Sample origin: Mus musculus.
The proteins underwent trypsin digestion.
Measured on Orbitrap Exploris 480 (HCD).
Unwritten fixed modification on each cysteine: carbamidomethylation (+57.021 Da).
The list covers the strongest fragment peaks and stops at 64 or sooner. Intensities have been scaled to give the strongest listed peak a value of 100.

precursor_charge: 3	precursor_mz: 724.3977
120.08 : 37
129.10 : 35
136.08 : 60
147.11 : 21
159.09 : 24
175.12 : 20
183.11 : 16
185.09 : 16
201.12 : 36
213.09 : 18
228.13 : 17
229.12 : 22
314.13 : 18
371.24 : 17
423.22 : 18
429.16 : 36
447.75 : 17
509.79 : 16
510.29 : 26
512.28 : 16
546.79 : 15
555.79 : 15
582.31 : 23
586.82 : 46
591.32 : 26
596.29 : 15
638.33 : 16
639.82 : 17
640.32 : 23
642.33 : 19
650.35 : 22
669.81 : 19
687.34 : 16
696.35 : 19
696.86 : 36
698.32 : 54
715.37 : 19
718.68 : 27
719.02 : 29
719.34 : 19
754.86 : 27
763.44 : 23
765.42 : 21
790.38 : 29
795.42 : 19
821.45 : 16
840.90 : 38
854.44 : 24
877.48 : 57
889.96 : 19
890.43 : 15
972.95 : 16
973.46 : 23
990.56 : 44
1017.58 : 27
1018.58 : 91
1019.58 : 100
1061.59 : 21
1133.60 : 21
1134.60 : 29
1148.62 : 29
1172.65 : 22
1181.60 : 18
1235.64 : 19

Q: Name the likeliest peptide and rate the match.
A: KKPAPATEAESALNLNLFEK
Confidence: 99%

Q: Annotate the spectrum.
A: 120.08 [imm. F], 129.10 [b2²⁺], 147.11 [y1], 423.22 [y3], 447.75 [b9²⁺], 512.28 [b10²⁺], 546.79 [b11-H2O²⁺], 555.79 [b11²⁺], 582.31 [b12-H2O²⁺], 591.32 [b12²⁺], 650.35 [y5], 696.35 [b14-NH3²⁺], 763.44 [y6], 877.48 [y7], 990.56 [y8], 1061.59 [y9], 1148.62 [y10], 1181.60 [b12]

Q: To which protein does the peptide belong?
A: ATP-dependent RNA helicase DHX29 (Dhx29, Q6PGC1), residues 325 to 344.

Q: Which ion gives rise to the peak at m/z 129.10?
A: m/z 129.10 is identified as b2²⁺, representing the first 2 residues (KK), charge 2+.

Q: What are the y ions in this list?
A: y1, y3, y5, y6, y7, y8, y9 and y10.